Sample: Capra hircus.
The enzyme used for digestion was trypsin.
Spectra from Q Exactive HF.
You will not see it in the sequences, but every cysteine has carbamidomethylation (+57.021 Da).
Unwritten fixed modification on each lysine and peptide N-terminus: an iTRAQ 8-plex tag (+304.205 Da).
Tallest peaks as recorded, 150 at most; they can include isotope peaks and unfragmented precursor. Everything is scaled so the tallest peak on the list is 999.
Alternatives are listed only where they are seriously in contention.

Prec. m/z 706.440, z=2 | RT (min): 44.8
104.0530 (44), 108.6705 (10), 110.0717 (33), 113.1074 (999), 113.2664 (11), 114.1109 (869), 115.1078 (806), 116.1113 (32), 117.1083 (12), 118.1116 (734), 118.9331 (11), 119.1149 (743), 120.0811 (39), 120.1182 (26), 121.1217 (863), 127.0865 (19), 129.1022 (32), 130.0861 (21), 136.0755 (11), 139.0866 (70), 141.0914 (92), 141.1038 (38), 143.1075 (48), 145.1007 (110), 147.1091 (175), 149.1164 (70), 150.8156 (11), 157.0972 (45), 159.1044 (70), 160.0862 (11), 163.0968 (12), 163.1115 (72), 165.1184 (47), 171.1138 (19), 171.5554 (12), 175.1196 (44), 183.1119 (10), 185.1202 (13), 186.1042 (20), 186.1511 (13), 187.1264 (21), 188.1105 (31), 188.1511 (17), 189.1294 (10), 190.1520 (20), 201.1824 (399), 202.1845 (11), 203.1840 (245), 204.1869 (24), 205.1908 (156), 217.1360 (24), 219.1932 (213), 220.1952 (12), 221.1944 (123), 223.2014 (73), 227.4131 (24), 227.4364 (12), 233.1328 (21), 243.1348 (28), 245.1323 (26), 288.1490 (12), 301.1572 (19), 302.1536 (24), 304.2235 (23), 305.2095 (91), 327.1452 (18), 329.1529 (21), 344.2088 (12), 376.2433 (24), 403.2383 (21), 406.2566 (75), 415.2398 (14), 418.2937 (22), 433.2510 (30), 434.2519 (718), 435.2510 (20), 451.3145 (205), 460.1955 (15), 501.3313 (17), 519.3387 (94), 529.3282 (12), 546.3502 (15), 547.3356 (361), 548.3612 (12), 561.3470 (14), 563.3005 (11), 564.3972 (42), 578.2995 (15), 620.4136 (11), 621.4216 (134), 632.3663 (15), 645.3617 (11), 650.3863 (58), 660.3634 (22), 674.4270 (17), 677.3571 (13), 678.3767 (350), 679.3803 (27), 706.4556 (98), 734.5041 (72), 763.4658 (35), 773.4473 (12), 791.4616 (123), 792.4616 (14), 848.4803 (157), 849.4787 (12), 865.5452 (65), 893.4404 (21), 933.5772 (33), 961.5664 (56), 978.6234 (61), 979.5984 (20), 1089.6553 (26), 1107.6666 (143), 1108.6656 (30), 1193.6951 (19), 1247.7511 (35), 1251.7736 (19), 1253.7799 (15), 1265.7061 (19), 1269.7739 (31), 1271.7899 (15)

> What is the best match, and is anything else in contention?
EIMLGLK (0.99)

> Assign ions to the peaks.
imm(M)	104.0530
reporter ion	113.1074
reporter ion	114.1109
reporter ion	115.1078
reporter ion	116.1113
reporter ion	117.1083
reporter ion	118.1116
reporter ion	119.1149
reporter ion	120.1182
reporter ion	121.1217
LG internal	171.1138
IM-CO internal	217.1360
IM internal	245.1323
MLG internal	302.1536
cleaved tag	305.2095
a1	406.2566
b1	434.2519
b1 13C	435.2510
y1	451.3145
a2	519.3387
b2-H2O	529.3282
b2	547.3356
y2	564.3972
y3	621.4216
a3	650.3863
b3-H2O	660.3634
b3	678.3767
b3 13C	679.3803
y4	734.5041
a4	763.4658
b4-H2O	773.4473
b4	791.4616
b4 13C	792.4616
b5	848.4803
b5 13C	849.4787
y5	865.5452
b6	961.5664
y6	978.6234